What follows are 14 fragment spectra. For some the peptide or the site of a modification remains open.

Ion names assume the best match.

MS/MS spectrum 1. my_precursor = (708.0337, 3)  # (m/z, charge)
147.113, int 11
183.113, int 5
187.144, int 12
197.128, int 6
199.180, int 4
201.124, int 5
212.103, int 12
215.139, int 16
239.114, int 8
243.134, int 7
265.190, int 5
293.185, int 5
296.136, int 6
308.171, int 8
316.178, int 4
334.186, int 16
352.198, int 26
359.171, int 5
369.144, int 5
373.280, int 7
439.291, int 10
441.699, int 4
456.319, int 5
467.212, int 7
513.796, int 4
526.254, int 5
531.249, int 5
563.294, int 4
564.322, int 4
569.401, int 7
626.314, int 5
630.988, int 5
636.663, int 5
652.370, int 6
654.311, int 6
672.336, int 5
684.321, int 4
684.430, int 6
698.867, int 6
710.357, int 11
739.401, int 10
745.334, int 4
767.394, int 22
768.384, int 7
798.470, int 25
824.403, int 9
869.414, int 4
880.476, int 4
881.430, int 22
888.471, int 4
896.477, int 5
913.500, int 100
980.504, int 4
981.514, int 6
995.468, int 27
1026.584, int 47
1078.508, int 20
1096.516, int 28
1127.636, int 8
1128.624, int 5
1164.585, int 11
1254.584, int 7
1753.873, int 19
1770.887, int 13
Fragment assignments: no assignments
Likeliest peptide: not identified

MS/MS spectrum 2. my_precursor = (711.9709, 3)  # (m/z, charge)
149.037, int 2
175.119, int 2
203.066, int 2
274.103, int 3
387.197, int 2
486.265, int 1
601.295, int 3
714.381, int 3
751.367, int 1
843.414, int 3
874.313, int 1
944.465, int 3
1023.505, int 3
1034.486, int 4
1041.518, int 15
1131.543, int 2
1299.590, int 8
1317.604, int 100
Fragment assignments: no assignments
Likeliest peptide: not identified

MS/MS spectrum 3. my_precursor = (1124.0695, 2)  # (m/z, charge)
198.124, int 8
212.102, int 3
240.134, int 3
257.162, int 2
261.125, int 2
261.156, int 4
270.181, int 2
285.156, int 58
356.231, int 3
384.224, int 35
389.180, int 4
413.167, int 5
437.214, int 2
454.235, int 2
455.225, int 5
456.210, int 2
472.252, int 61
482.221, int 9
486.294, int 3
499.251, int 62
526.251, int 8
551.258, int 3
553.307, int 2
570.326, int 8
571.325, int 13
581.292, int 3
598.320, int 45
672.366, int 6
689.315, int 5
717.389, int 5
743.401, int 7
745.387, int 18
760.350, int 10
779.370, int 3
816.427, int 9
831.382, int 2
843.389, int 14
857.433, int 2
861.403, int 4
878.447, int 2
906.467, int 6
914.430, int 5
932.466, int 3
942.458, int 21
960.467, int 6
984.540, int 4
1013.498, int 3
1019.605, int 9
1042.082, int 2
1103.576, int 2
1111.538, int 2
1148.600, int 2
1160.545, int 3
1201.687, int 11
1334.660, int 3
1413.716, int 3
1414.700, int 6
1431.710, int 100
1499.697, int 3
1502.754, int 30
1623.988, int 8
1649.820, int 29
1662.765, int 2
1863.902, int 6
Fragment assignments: y_2 +NK 261.156, y_4 +PN 472.252, y_5 +V 571.325, y_6 +T 672.366, y_7 +A 743.401, y_8 +Y 906.467, y_10 +EI 1148.600, y_12 +GE 1334.660, y_13 +P 1431.710, y_14 +A 1502.754, y_15 +F 1649.820, y_17 +DV 1863.902, y_17++ 932.466, b_2 +(cam)-IN 285.156, b_3 +V 384.224, b_4 +D 499.251, b_5 +V 598.320, b_6 +F 745.387, b_7 +A 816.427, y_4-NH3 455.225, b_4-NH3 482.221, b_5-NH3 581.292, a_2 257.162, a_3 356.231, a_5 570.326, a_6 717.389, int. PN 212.102, int. PGEE 413.167, int. PGEEI 526.251, int. PGEEIY 689.315
Likeliest peptide: (cam)-INVDVFAPGEEIYATVPNNK (75%)

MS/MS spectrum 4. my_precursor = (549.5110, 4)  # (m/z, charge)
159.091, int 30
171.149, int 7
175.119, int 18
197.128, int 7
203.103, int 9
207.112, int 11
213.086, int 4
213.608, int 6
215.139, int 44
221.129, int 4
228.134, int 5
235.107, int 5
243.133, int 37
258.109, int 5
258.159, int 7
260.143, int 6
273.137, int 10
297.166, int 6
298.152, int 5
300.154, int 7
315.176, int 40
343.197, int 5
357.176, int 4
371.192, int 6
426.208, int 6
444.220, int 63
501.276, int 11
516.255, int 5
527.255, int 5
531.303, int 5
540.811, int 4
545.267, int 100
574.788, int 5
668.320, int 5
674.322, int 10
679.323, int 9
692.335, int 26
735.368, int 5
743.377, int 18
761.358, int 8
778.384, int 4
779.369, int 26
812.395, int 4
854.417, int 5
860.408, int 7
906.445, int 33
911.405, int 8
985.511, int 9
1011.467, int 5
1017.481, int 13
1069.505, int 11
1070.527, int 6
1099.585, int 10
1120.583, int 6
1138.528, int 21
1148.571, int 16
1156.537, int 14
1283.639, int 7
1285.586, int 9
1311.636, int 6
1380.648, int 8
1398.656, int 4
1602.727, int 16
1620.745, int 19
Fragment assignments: b_2 +IE 243.133, b_3 +G 300.154, b_4 +A 371.192, b_9 985.511, b_10 +Y 1148.571, b_10++ 574.788, b_11 +Y 1311.636, b_12 +S 1398.656, b_12-H2O 1380.648, a_2 215.139, a_4 343.197, a_10 1120.583, a_11 1283.639
Likeliest peptide: IEGAVFRPDYYSYNE(me)GMR(me) (25%)

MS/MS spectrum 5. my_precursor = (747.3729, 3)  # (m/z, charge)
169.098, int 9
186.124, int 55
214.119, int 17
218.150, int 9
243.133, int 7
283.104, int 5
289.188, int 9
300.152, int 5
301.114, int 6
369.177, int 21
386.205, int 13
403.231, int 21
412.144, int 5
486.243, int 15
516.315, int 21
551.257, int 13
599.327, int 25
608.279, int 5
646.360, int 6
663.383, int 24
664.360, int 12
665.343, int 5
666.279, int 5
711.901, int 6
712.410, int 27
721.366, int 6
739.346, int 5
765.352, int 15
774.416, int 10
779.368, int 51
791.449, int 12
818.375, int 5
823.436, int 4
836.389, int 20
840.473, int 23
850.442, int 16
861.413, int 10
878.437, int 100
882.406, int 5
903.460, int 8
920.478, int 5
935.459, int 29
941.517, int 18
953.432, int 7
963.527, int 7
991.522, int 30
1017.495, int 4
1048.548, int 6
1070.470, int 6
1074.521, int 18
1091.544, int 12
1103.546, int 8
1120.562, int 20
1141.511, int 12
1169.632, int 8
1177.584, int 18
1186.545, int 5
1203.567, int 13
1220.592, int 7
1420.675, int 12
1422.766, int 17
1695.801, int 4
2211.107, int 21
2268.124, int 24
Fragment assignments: y_2 +AK 218.150, y_3 +A 289.188, y_8++ 403.231, y_18++ 920.478, b_10 882.406, b_11 +A 953.432, y_14-H2O++ 721.366
Likeliest peptide: (fo)-GGSGNPSPVTAYGVYLGM(ox)KAAAK (20%); alternatively GGS(fo)GNPSPVTAYGVYLGM(ox)KAAAK (5%)
Localization is not certain.

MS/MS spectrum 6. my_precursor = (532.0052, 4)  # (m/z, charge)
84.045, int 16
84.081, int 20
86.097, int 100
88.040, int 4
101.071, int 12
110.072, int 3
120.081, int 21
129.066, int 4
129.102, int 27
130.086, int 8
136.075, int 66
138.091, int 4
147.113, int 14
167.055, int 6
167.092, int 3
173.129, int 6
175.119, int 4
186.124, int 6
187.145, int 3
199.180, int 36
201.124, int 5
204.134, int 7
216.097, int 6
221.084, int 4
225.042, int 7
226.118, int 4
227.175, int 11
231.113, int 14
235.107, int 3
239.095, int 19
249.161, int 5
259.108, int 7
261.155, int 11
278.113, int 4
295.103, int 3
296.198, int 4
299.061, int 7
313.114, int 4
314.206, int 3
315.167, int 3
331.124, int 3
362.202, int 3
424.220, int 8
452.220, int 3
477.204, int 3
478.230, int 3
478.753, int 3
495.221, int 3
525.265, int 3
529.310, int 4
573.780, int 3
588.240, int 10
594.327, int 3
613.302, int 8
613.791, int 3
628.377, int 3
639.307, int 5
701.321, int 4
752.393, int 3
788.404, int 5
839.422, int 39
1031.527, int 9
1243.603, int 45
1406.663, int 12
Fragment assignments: y_1 +K 147.113, y_2 +G 204.134, y_3 +G 261.155, y_4 +Y 424.220, y_6 +GI 594.327, y_7 +H(cam) 788.404, y_8++ +D 452.220, y_9 +K 1031.527, y_10++ +D 573.780, y_11 +P 1243.603, y_12 +Y 1406.663, y_1-H2O 129.102, y_1-NH3 130.086, y_2-H2O 186.124, y_11-H2O++ 613.302, y_11-NH3++ 613.791, b_2-NH3 259.108, b_5-H2O 588.240, b_6-H2O 701.321, a_1 101.071, int. SQ 216.097, int. YGG 278.113, int. DSQ-H2O 313.114, int. DSQ 331.124, immonium Q-NH3 84.045, immonium K-NH3 84.081, immonium L/I 86.097, immonium D 88.040, immonium H 110.072, immonium F 120.081, immonium Y 136.075
Likeliest peptide: QFDSQIYPDKDH(cam)GIYGGK (70%)

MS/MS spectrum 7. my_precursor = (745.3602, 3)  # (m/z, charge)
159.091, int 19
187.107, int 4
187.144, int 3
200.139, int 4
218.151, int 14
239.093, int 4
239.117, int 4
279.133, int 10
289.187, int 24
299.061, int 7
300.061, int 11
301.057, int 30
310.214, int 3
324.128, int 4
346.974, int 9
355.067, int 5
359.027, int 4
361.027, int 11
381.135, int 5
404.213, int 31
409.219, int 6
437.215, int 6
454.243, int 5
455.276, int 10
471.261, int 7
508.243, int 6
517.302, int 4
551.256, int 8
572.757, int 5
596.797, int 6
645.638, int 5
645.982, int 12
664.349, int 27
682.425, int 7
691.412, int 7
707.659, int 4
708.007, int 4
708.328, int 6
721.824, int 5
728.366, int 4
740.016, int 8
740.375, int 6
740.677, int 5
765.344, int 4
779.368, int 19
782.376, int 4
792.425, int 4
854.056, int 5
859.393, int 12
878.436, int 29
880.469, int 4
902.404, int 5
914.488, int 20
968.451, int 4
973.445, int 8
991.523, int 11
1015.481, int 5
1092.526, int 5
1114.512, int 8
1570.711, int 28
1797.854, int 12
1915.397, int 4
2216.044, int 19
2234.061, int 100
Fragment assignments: no assignments
Likeliest peptide: unidentified

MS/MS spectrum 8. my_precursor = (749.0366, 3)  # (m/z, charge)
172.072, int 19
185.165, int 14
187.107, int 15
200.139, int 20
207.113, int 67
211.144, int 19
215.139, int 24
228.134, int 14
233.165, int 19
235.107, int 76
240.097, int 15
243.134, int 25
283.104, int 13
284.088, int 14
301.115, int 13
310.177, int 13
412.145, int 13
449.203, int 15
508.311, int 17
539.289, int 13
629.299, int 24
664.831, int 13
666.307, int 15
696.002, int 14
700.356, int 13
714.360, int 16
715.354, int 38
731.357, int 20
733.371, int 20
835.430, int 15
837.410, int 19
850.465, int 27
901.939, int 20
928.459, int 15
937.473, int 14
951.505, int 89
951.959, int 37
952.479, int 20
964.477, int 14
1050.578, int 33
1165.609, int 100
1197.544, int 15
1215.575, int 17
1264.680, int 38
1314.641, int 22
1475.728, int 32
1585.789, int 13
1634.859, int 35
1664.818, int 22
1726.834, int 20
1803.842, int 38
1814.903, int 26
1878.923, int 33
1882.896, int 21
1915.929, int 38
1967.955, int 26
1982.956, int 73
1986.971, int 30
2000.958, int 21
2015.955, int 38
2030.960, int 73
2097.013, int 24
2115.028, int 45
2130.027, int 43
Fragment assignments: no assignments
Likeliest peptide: unidentified

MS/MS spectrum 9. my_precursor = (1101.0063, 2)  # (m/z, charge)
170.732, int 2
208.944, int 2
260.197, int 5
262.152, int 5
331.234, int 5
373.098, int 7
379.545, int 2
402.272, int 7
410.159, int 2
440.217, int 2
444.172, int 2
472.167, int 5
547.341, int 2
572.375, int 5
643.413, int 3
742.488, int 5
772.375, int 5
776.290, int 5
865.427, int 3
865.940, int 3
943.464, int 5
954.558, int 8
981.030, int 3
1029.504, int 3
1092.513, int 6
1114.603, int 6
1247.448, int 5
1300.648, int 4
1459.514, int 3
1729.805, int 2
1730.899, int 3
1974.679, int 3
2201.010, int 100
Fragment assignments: y_2 +LK 260.197, y_3 +A 331.234, y_4 +A 402.272, y_6 +GL 572.375, y_7 +A 643.413, y_8 +V 742.488, y_10 +PD 954.558, y_11 +C(cam) 1114.603, y_13 +DA 1300.648, y_17++ 865.427, y_19++ +GV 943.464, y_21++ +GD 1029.504, b_4 373.098, b_5 +V 472.167, b_12 1247.448, b_14 +PD 1459.514, a_5 444.172, precursor-NH3++ 1092.513, precursor 2201.010, int. PDVAG 440.217
Likeliest peptide: (fo)-DGDGVADKDDAC(cam)PDVAGLAALK (90%)
Matched intensity: 83%

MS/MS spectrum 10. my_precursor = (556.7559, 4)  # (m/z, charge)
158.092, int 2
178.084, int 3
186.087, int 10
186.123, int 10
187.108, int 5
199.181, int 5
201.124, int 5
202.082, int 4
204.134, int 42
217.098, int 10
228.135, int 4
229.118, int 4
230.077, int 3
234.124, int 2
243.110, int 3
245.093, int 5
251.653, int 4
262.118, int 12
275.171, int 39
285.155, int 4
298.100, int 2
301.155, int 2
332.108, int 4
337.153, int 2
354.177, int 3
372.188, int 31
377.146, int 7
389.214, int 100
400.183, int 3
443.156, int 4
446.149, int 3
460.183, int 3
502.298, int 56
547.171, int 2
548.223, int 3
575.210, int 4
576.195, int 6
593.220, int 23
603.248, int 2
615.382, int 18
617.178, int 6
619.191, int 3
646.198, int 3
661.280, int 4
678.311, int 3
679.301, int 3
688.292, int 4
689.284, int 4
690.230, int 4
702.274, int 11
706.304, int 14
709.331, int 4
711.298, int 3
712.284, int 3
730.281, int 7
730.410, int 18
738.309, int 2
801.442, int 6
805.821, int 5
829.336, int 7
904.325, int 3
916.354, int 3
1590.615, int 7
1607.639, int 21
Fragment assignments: y_2 +GK 204.134, y_3 +A 275.171, y_4 +N 389.214, y_5 +I 502.298, y_5++ 251.653, y_6 +L 615.382, y_7 +D 730.410, y_8 +A 801.442, b_2 +FN 262.118, b_3 +D 377.146, b_5 +TD(al) 617.178, b_7 +IV 829.336, b_8 +S 916.354, y_2-H2O 186.123, y_2-NH3 187.108, y_4-NH3 372.188, b_2-NH3 245.093, b_4-H2O 460.183, a_2 234.124, int. NA-CO 158.092, int. NA 186.087, int. DL-CO 201.124, int. SN 202.082, int. IN 228.135, int. DL 229.118, int. ND 230.077, int. NAG 243.110
Likeliest peptide: FNDTDIVSNTYEADLINAGK with an aluminium ion in place of three protons (+23.958 Da); the site is not settled (90%)
Protein: PKD domain containing protein (Fjoh_1123, A5FKW5) | Species: Flavobacterium johnsoniae

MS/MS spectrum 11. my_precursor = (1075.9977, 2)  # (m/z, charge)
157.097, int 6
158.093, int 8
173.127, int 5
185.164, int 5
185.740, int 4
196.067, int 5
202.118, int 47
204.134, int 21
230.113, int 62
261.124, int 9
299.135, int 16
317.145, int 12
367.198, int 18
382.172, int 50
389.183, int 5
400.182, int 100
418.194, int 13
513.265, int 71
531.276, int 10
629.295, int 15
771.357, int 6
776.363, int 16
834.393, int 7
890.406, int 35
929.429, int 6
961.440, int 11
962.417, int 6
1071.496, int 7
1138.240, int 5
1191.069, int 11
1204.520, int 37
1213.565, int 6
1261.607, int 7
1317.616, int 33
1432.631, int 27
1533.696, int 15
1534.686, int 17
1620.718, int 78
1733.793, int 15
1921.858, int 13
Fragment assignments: y_2 +GK 204.134, y_3 +Y 367.198, y_5 +DF 629.295, y_6 +F 776.363, y_7 +N 890.406, y_8 +A 961.440, y_10 +EN 1204.520, y_11 +I 1317.616, y_12 +D 1432.631, y_13 +T 1533.696, y_14 +S 1620.718, y_15 +L 1733.793, y_17 +ST 1921.858, b_2 +(cam)-TA 230.113, b_3 +S 317.145, b_4 +T 418.194, b_5 +L 531.276, b_8 +STD 834.393, b_12 1261.607, b_3-H2O 299.135, b_4-H2O 400.182, b_5-H2O 513.265, a_2 202.118
Likeliest peptide: (cam)-TASTLSTDIENANFDFYGK (60%)

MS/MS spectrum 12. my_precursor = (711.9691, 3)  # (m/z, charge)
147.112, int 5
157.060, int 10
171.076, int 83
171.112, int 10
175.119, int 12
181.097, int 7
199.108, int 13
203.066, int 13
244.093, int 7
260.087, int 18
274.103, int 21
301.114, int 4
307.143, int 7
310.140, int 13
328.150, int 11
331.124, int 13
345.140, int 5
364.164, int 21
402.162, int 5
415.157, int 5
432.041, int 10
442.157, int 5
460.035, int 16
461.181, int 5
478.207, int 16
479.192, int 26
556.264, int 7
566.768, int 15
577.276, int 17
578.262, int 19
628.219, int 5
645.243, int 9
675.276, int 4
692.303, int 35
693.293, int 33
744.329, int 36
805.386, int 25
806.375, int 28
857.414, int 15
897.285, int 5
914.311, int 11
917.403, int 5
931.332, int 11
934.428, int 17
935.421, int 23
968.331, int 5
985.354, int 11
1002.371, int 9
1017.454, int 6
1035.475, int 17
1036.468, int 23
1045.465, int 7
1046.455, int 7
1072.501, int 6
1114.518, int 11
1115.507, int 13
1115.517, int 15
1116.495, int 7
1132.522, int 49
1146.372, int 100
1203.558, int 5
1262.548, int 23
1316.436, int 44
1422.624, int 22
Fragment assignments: y_1 +K 147.112, y_2 +C(cam) 307.143, y_3 +G 364.164, y_4 +N 478.207, y_5 +V 577.276, y_6 +D 692.303, y_7 +I 805.386, y_8 +E 934.428, y_9 +T 1035.475, y_10 +P 1132.522, y_10++ 566.768, y_11 +A 1203.558, b_2 +SD 203.066, b_3 +A 274.103, b_4 +A 345.140, b_6 +NE(cam) 645.243, b_9 +NGD 931.332, b_10 +A 1002.371, y_4-NH3 461.181, y_6-NH3 675.276, y_8-NH3 917.403, y_10-H2O 1114.518, y_10-NH3 1115.507, b_5-NH3 442.157, b_6-NH3 628.219, b_9-NH3 914.311, b_10-NH3 985.354, int. GDA 244.093, int. PTE-H2O 310.140, int. PTE 328.150, int. NE(cam)N 415.157, int. PTEID 556.264, y_10-H2O isotope 1115.517
Likeliest peptide: SDAANE(cam)NGDAPTEIDVNGC(cam)K (55%); alternatively SD(cam)AANENGDAPTEIDVNGC(cam)K (10%)
Localization is not certain.

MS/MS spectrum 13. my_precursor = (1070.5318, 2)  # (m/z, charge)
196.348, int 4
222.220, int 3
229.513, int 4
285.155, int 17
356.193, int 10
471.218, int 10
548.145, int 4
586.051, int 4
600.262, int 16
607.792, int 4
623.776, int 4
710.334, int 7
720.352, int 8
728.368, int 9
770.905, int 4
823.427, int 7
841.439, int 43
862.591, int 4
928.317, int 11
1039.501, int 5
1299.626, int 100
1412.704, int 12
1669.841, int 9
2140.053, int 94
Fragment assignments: y_7 720.352, y_10 +TAF 1039.501, y_12 +PY 1299.626, y_13 +L 1412.704, y_14++ +K 770.905, y_15 +E 1669.841, b_2 +(cam)-IN 285.155, b_3 +A 356.193, b_4 +D 471.218, b_5 +E 600.262, b_6 +K 728.368, b_7 +L 841.439, b_7-H2O 823.427, precursor 2140.053
Likeliest peptide: (cam)-INADEKLPYTAFANSDSVK (40%)

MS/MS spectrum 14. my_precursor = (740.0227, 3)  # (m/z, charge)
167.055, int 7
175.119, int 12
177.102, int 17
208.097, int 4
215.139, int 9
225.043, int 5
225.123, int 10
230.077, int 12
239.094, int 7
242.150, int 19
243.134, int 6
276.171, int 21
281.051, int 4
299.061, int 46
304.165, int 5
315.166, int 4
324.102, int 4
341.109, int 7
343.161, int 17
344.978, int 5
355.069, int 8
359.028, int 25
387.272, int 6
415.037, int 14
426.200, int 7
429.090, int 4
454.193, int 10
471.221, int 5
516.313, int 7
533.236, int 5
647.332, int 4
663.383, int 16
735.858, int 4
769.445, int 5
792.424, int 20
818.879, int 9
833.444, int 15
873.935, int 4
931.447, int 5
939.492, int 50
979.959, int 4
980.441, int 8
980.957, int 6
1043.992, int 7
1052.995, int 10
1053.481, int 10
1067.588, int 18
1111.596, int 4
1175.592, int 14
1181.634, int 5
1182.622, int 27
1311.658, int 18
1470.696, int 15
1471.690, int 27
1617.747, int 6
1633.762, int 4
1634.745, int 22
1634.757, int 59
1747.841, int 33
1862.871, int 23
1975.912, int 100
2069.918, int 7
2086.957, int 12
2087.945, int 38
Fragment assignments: y_1 +R 175.119, y_3 +LV 387.272, y_4 +E 516.313, y_5 +F 663.383, y_6 +E 792.424, y_7 +F 939.492, y_8 +K 1067.588, y_9 +N 1181.634, y_11 +C(cam)E 1470.696, y_11++ 735.858, y_12 +Y 1633.762, y_13++ +I 873.935, y_14++ +D 931.447, y_15 +N 1975.912, b_2 +IQ 242.150, b_4 +ND 471.221, y_10-NH3++ 647.332, y_15-NH3++ 979.959, y_16-NH3 2086.957, b_2-NH3 225.123, b_4-NH3 454.193, int. NDI 343.161, y_11 isotope 1471.690, y_12 isotope 1634.757, y_16-NH3 isotope 2087.945
Likeliest peptide: IQNDIYC(cam)ENKFEFELVR isolated at M+1 (40%); alternatively IQN(deam)DIYC(cam)ENKFEFELVR (35%); alternatively IQNDIYC(cam)EN(deam)KFEFELVR (10%)
Protein: PKD domain containing protein (Fjoh_1123, A5FKW5) | Species: Flavobacterium johnsoniae

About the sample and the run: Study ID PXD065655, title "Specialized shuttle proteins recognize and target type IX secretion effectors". Taxon: Flavobacterium johnsoniae. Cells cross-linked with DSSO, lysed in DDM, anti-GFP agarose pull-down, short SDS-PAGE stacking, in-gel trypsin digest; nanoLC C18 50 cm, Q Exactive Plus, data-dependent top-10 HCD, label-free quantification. Proteolysis: trypsin. Recorded on Q Exactive Plus. These are deconvoluted peaks, so an ion of higher charge, the precursor included, can appear at its 1+ m/z.